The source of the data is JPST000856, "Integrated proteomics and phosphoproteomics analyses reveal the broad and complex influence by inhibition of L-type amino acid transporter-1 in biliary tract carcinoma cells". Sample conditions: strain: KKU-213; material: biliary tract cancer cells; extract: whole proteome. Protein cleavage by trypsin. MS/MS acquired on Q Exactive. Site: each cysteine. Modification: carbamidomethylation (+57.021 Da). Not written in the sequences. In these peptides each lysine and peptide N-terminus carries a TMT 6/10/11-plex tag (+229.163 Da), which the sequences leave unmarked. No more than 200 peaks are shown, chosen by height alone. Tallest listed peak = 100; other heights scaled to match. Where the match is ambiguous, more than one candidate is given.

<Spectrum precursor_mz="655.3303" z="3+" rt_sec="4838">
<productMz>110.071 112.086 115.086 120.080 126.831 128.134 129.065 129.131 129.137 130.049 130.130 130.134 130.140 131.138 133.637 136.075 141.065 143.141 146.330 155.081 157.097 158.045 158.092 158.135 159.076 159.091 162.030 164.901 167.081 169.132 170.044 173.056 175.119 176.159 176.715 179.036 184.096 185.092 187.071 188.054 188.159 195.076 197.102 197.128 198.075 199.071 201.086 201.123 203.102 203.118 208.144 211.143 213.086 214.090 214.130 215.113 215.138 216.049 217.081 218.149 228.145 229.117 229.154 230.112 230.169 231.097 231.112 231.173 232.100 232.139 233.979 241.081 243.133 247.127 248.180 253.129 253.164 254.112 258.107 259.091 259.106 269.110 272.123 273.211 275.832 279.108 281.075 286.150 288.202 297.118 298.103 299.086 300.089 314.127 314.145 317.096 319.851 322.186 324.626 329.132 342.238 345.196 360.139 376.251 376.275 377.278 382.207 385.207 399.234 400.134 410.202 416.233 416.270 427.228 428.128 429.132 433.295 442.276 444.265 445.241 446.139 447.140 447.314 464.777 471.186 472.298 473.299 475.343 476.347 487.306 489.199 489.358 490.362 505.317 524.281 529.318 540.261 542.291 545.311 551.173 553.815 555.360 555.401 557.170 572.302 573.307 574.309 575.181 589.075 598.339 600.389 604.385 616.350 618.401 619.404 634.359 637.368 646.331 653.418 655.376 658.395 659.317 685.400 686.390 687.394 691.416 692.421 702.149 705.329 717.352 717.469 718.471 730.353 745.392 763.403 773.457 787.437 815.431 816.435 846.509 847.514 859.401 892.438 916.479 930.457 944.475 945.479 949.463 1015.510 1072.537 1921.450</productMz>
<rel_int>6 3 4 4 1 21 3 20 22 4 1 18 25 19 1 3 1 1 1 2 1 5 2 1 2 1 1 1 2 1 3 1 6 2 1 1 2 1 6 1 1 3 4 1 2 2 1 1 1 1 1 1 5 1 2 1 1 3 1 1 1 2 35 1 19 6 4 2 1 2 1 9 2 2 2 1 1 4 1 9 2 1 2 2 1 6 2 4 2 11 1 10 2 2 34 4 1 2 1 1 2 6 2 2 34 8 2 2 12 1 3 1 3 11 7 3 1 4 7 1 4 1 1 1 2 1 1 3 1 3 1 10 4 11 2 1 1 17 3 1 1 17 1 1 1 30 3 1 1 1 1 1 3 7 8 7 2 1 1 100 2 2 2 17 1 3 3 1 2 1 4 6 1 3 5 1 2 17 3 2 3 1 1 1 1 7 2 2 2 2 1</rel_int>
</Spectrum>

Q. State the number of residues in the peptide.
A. It contains 13 residues.

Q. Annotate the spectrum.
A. 376.28 is y1 | 505.32 is y2 | 253.16 is y2++ | 634.36 is y3 | 763.40 is y4 | 382.21 is y4++ | 892.44 is y5 | 949.46 is y6 | 345.20 is b1 | 444.27 is b2 | 573.31 is b3 | 686.39 is b4 | 815.43 is b5 | 944.48 is b6 | 1015.51 is b7 | 1072.54 is b8 | 487.31 is y2-H2O | 616.35 is y3-H2O | 745.39 is y4-H2O | 416.27 is a2 | 545.31 is a3 | 658.40 is a4 | 787.44 is a5 | 916.48 is a6 | 258.11 is int(EAG) | 230.17 is cleaved tag | 128.13 is tag reporter | 129.13 is tag reporter | 129.14 is tag reporter | 130.13 is tag reporter | 130.13 is tag reporter | 130.14 is tag reporter | 131.14 is tag reporter | 231.17 is cleaved tag isotope | 377.28 is y1 isotope | 574.31 is b3 isotope | 687.39 is b4 isotope | 816.44 is b5 isotope | 945.48 is b6 isotope

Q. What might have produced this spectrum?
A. {"DVEIEEAGEEEEK": "99%"}

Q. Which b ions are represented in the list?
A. b1, b2, b3, b4, b5, b6, b7 and b8.

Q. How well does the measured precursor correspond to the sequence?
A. Since the calculated m/z is 655.3298, the error works out to +0.8 ppm.

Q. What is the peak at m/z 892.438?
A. That's y5 at m/z 892.438, in other words the last 5 residues (EEEEK), charge 1+.